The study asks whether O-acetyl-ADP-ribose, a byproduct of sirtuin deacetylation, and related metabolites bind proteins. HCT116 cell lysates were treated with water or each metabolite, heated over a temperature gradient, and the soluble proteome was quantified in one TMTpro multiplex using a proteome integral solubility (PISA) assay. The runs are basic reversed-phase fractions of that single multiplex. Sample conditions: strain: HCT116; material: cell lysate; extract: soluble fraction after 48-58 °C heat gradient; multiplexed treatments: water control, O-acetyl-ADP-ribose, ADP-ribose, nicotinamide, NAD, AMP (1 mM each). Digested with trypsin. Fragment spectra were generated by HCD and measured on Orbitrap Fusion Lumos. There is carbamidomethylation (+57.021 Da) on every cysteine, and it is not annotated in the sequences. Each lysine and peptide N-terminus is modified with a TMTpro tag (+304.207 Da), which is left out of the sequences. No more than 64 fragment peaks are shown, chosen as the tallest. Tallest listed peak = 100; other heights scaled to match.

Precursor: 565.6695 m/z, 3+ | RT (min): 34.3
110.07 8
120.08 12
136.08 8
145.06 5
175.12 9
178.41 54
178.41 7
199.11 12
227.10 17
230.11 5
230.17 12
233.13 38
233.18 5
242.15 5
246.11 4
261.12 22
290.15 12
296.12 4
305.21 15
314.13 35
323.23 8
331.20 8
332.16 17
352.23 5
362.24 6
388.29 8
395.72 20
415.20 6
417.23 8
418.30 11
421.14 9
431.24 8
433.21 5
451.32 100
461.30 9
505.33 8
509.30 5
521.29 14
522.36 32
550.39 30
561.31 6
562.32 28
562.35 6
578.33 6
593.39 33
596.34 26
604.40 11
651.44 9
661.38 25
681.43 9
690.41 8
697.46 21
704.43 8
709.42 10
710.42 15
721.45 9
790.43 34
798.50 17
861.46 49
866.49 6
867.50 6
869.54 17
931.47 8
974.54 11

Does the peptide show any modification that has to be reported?
Negative.

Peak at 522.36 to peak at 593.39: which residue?
The spacing comes out at 71.03. That corresponds to alanine (A), residue mass 71.04.

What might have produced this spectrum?
AADVEALQAAK
ID confidence: near certain

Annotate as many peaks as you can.
whole tag at 305.21; y1 at 451.32; y2-NH3 at 505.33; y2 at 522.36; b3 at 562.32; y3 at 593.39; b4 at 661.38; y4-NH3 at 704.43; y4 at 721.45; b5 at 790.43; b6 at 861.46; b7 at 974.54

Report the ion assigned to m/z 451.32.
The peak at m/z 451.32 belongs to y1, i.e. the last residue (K), charge 1+.

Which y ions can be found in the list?
y1, y2, y3 and y4.

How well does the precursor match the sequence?
Theoretical m/z = 565.6693, thus error = +0.4 ppm.

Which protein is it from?
Nucleoprotein TPR (TPR, P12270), residues 1090 to 1100.